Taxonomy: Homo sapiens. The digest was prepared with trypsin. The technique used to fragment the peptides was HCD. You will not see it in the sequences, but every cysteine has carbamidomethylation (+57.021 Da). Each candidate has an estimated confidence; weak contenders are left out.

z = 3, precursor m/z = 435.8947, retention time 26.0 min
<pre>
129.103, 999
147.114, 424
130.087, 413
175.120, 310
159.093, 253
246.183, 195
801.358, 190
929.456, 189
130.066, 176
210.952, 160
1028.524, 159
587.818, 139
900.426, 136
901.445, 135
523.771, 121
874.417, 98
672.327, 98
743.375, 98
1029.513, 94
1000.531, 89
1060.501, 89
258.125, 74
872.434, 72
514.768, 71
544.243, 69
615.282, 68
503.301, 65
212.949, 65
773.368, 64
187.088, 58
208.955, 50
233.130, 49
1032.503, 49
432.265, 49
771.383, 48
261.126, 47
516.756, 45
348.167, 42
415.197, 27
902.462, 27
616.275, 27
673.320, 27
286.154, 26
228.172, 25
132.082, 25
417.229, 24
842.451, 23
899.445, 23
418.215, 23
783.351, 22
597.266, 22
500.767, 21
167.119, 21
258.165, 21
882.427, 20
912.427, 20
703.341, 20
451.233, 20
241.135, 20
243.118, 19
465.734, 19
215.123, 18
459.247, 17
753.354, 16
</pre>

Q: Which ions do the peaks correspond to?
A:
147.114 → y1 +K
246.183 → y2 +V
432.265 → y3 +W
503.301 → y4 +A
459.247 → y7++ +REE
523.771 → y8++ +E
587.818 → y9++ +K
874.417 → b7
1060.501 → b8 +W
129.103 → y1-H2O
130.087 → y1-NH3
228.172 → y2-H2O
743.375 → y6-H2O
1028.524 → y8-H2O
1029.513 → y8-NH3
514.768 → y8-H2O++
243.118 → b2-NH3
1032.503 → a8
415.197 → internal ERE
544.243 → internal EREE
159.093 → W immonium

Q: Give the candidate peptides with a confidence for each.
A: MKEREEAWVK (99%)

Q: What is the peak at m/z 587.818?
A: The peak at m/z 587.818 comes from y9++, that is, the last 9 residues (KEREEAWVK), charge 2+.

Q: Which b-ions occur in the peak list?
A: b7 and b8.